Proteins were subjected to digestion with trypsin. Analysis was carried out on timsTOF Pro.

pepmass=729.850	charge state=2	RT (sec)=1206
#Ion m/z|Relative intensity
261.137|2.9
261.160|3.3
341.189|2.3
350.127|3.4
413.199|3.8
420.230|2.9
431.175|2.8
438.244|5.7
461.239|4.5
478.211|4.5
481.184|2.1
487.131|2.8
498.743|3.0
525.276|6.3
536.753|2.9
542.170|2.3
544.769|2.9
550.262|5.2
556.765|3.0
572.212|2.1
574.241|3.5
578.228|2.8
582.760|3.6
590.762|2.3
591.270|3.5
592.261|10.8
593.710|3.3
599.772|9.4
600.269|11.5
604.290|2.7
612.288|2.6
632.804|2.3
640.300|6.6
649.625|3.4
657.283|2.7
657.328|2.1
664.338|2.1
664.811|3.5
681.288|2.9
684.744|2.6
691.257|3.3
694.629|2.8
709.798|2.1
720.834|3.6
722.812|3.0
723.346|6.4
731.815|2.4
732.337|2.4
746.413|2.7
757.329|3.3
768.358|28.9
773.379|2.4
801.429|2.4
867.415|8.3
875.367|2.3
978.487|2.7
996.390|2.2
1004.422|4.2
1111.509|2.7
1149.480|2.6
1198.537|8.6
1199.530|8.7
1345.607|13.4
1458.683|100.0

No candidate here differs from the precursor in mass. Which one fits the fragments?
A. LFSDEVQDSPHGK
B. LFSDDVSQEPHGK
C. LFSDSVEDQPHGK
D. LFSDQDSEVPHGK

A (LFSDEVQDSPHGK). Matching b and y ions: 13 for A, 8 for B, 8 for C and 9 for D.

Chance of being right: 99%
Ions assigned: 261.160 b(2) | 341.189 y(3) | 431.175 int. SDEV | 438.244 y(4) | 498.743 y(9)++ | 525.276 y(5) | 574.241 b(5)-H2O | 590.762 y(11)-H2O++ | 592.261 b(5) | 599.772 y(11)++ | 600.269 y(11)++ M+1 | 640.300 y(6) | 720.834 parent-H2O++ | 768.358 y(7) | 867.415 y(8) | 1004.422 b(9)-NH3 | 1111.509 y(10) | 1198.537 y(11) | 1199.530 y(11) M+1 | 1345.607 y(12) | 1458.683 parent